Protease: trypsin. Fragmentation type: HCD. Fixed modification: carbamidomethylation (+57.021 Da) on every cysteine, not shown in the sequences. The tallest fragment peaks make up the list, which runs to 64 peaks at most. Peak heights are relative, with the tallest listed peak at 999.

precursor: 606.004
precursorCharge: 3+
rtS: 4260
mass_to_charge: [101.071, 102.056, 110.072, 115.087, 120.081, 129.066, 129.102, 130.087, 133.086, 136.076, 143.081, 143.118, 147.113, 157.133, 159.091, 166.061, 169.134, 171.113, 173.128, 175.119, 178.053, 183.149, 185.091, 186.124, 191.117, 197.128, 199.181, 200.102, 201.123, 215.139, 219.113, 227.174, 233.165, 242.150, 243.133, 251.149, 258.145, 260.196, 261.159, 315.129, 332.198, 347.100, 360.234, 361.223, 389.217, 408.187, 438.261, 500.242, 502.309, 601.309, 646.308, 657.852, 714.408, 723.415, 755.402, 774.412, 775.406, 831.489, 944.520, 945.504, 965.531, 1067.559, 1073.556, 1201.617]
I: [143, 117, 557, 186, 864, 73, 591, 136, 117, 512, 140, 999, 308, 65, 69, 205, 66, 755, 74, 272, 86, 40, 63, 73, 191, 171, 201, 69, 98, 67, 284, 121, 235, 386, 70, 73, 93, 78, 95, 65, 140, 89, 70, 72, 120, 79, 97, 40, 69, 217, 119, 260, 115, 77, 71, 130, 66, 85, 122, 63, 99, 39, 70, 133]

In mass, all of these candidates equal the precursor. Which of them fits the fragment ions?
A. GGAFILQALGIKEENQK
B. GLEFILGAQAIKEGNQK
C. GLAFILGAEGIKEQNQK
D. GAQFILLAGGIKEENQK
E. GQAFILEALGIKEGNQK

Candidate C. Matched b and y ions by option: 5 for A, 4 for B, 13 for C, 7 for D and 3 for E.

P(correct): 99%
Annotation: 147.113 is y(1); 646.308 is y(5); 774.412 is y(6); 944.520 is y(8); 1073.556 is y(9); 1201.617 is y(11); 601.309 is y(11)^2; 657.852 is y(12)^2; 171.113 is b(2); 242.150 is b(3); 389.217 is b(4); 502.309 is b(5); 714.408 is b(14)^2; 129.102 is y(1)-H2O; 130.087 is y(1)-NH3; 258.145 is y(2)-NH3; 500.242 is y(4)-NH3; 143.118 is a(2); 361.223 is a(4); 129.066 is int GA; 191.117 is int AF-CO; 199.181 is int IL-CO; 219.113 is int AF; 227.174 is int IL; 233.165 is int FI-CO; 261.159 is int FI; 315.129 is int GAEG; 332.198 is int LAF; 101.071 is immonium Q; 102.056 is immonium E; 120.081 is immonium F